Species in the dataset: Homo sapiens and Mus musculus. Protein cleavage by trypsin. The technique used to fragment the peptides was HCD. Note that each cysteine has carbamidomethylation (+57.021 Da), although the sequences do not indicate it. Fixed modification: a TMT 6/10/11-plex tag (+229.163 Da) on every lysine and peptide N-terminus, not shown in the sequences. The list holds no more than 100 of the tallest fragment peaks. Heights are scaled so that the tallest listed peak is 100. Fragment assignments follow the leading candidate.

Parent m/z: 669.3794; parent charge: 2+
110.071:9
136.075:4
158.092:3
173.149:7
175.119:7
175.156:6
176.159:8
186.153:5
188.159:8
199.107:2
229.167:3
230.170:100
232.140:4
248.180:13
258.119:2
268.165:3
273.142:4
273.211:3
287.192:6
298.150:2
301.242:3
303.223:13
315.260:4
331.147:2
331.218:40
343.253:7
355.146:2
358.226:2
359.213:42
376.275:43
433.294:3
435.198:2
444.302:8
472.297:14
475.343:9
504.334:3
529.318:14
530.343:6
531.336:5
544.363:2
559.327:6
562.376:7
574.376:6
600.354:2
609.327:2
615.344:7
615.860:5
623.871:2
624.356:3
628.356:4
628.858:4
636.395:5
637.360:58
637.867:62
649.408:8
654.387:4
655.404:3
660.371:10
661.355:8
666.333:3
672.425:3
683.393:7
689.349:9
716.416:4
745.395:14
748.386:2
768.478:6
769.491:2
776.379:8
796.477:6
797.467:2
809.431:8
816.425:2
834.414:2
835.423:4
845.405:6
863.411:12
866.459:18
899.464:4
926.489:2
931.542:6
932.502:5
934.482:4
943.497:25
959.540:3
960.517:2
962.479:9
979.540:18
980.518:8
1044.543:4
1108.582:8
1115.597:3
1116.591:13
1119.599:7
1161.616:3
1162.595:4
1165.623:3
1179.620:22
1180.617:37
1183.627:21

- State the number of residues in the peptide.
  Peptide length = 8 residues.

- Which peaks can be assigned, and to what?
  {"376.275": "y1", "475.343": "y2", "562.376": "y3", "649.408": "y4", "809.431": "y5", "866.459": "y6", "979.540": "y7", "359.213": "b1", "472.297": "b2", "529.318": "b3", "689.349": "b4", "776.379": "b5", "863.411": "b6", "962.479": "b7", "544.363": "y3-H2O", "845.405": "b6-H2O", "331.218": "a1", "444.302": "a2", "661.355": "a4", "748.386": "a5", "934.482": "a7", "660.371": "parent-H2O 2+", "230.170": "whole tag"}

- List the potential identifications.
  ELGCSSVK 0.99